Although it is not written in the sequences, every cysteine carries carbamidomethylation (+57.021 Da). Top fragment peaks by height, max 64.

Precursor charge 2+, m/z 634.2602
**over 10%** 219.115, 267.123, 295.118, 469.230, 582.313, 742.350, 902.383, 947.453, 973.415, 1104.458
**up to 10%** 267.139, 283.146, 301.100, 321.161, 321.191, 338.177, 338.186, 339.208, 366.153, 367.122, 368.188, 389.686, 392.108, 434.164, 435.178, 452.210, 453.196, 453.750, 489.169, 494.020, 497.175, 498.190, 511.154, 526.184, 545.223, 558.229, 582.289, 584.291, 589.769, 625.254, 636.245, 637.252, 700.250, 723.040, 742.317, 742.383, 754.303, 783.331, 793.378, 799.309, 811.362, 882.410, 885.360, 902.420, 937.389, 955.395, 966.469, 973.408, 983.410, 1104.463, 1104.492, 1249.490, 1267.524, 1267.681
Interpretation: YMACCLMYR (almost certain)
Intensity explained: 50%
Bond coverage: 7 of 8
Measured neutral mass: 1266.506 Da
Peak annotations: a2 at 267.12 | y4-NH3^2 at 283.15 | b2 at 295.12 | y2-NH3 at 321.16 | y2 at 338.19 | b3 at 366.15 | int. ACC at 392.11 | y3 at 469.23 | a4 at 498.19 | b4 at 526.18 | y4 at 582.31 | precursor-H2O^2 at 625.25 | y5 at 742.35 | b6 at 799.31 | y6-NH3 at 885.36 | y6 at 902.38 | y7 at 973.41 | y8 at 1104.46 | precursor at 1267.52

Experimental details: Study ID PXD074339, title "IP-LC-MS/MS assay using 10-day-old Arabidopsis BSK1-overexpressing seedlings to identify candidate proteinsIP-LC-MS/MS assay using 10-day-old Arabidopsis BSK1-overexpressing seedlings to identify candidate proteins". The specimen is from Arabidopsis thaliana. Sample details: material: seedlings; time: 10 days; extract: anti-GFP immunoprecipitation. Proteolysis: trypsin. Which instrument and fragmentation? timsTOF Pro and CID.